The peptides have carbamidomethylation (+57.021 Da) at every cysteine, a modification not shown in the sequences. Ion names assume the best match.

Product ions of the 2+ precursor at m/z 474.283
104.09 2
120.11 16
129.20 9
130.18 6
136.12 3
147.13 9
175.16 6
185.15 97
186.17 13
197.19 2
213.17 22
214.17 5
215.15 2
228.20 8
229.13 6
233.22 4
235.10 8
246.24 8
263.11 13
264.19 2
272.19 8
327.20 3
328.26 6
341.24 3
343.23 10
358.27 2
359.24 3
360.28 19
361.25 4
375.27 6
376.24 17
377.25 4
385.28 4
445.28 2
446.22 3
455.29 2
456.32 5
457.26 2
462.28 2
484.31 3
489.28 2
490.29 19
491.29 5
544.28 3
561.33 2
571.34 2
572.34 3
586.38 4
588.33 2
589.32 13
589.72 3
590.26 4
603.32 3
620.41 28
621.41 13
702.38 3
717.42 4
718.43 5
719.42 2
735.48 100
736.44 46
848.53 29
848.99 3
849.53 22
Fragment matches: 147.13 (y1), 246.24 (y2), 360.28 (y3), 620.41 (y5), 735.48 (y6), 848.53 (y7), 213.17 (b2), 328.26 (b3), 588.33 (b5), 702.38 (b6), 129.20 (y1-H2O), 228.20 (y2-H2O), 343.23 (y3-NH3), 456.32 (y4-NH3), 717.42 (y6-H2O), 718.43 (y6-NH3), 185.15 (a2), 120.11 (imm(F)), 361.25 (y3 isotope), 621.41 (y5 isotope), 719.42 (y6-NH3 isotope), 736.44 (y6 isotope)
Best candidate: VLDFLNVK (0.99)
Chemical formula: C45H74N10O12
Calculated monoisotopic mass: 946.5488 Da
Backbone bonds with an ion: 6 of 7
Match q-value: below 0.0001
Protein: Alpha/beta hydrolase fold (Nmar_0994, A9A3F8)
Order not fixed by the main ion series: F4-L5

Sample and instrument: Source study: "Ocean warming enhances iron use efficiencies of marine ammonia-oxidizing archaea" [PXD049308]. Taxonomy: Nitrosopumilus maritimus SCM1. The sample: strain: SCM1; material: whole cells; medium: trace metal clean medium with 1 mM ammonia. enzyme=trypsin. Instrument: Orbitrap Fusion. Fragment masses are of low resolution, good to about 0.5 m/z.